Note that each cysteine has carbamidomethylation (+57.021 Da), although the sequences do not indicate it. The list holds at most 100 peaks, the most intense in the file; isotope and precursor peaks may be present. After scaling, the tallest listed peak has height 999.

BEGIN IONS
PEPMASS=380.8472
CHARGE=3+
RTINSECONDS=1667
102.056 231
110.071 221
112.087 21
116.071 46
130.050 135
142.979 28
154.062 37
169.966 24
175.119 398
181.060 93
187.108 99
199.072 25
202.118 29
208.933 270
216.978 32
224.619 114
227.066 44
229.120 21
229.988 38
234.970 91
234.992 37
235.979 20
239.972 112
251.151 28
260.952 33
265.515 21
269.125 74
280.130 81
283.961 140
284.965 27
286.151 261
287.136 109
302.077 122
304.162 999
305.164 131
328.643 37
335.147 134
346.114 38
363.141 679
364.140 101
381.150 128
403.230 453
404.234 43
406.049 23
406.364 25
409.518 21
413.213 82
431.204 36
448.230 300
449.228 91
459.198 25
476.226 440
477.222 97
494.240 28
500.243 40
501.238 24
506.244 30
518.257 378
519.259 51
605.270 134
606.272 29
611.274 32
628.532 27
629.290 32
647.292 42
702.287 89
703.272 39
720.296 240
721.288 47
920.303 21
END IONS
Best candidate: ENHIEDVER
Posterior probability: 99%
Elemental formula: C46H73N15O19
Calculated mass: 1139.5207 Da
Explained intensity: 64%
Bonds covered: 7 of 8
Observed mass: 1139.520 Da
Order taken from the database: H3-I4
Ions assigned: y1 = 175.119 | y2 = 304.162 | y3 = 403.230 | y3++ = 202.118 | y4 = 518.257 | y5 = 647.292 | y7++ = 449.228 | y8++ = 506.244 | b4 = 494.240 | y2-H2O = 286.151 | y2-NH3 = 287.136 | y4-H2O = 500.243 | y4-NH3 = 501.238 | y5-H2O = 629.290 | b2-NH3 = 227.066 | b3-H2O = 363.141 | b4-H2O = 476.226 | b5-H2O = 605.270 | b6-H2O = 720.296 | b6-NH3 = 721.288 | a1 = 102.056 | int. VE = 229.120 | int. HI = 251.151 | imm H = 110.071 | imm R-NH3 = 112.087 | y2 iso1 = 305.164 | y3 iso1 = 404.234 | y4 iso1 = 519.259 | b5-H2O iso1 = 606.272

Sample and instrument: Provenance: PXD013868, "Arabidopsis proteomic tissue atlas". Organism of origin: Arabidopsis thaliana. The proteins underwent trypsin digestion. Fragment spectra were generated by HCD and measured on Q Exactive HF.